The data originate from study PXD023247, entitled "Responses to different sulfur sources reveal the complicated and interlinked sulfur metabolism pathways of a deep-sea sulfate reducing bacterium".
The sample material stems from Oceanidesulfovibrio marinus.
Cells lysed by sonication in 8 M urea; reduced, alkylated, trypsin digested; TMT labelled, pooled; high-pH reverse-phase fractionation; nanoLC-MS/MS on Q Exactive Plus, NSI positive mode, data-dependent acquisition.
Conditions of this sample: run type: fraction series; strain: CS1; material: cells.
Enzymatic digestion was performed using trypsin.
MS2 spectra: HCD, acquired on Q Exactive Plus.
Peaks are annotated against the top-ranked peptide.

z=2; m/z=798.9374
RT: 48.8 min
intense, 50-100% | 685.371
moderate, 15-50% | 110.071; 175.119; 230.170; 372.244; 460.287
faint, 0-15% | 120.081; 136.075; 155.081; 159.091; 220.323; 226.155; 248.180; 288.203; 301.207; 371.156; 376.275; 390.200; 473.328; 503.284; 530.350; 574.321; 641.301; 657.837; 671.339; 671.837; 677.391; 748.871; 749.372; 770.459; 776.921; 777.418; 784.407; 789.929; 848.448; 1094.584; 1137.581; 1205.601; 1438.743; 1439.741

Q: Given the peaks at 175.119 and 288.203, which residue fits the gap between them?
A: With a residue mass of 113.084, leucine or isoleucine (L/I) matches the gap of 113.084.

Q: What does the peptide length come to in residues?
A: Its length is 12 residues.

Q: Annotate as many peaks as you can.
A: 175.119 is y1+ +R, 288.203 is y2+ +I, 460.287 is y4+ +AT, 1094.584 is y10+, 390.200 is b1+ +[TMT6plex]-C[Carbamidomethyl], 503.284 is b2+ +L, 574.321 is b3+ +A, 1137.581 is b8+, 789.929 is parent-H2O++, 120.081 is F immonium, 230.170 is tag ion

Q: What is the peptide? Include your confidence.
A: {"[TMT6plex]-C[Carbamidomethyl]LASTFLDATIR": "confident, 99%"}

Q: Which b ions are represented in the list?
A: b1, b2, b3 and b8.

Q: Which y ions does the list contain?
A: y1, y2, y4 and y10.